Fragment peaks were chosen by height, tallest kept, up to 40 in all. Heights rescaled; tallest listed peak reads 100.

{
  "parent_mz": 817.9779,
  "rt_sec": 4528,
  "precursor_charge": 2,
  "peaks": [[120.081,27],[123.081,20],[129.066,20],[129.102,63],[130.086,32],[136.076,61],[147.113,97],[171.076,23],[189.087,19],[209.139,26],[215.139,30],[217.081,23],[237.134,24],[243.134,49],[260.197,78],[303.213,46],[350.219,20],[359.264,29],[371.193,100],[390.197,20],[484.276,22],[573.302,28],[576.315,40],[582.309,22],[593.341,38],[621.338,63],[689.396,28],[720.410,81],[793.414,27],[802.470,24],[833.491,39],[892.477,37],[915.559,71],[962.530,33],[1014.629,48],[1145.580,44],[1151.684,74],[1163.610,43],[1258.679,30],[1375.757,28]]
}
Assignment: LEQIHVLENSLVLK
Chance of being right: 0.99
Mods: none; Precursor error: +0.6 ppm; Backbone bonds with an ion: 11 of 13; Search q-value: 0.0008; Termini: one end was not made by the enzyme; Order not shown by the fragments: L1-E2, N9-S10
Labelled peaks: [(129.102, "y1-H2O"), (130.086, "y1-NH3"), (147.113, "y1"), (209.139, "internal HV-CO"), (215.139, "a2"), (237.134, "internal HV"), (243.134, "b2"), (260.197, "y2"), (350.219, "internal IHV"), (359.264, "y3"), (371.193, "b3"), (484.276, "b4"), (573.302, "b10-H2O^2+"), (582.309, "b10^2+"), (593.341, "a5"), (621.338, "b5"), (720.410, "b6"), (802.470, "y7"), (833.491, "b7"), (915.559, "y8"), (962.530, "b8"), (1014.629, "y9"), (1145.580, "b10-H2O"), (1151.684, "y10"), (1163.610, "b10"), (1258.679, "b11-H2O"), (1375.757, "b12")]

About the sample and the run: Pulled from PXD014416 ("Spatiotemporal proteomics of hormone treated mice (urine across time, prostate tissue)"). The analysed material came from Mus musculus. Recorded for this sample: material: urine; treatment: untreated (before hormone pellet); time: 0 weeks. The digest was prepared with trypsin. These are HCD spectra acquired on Q Exactive.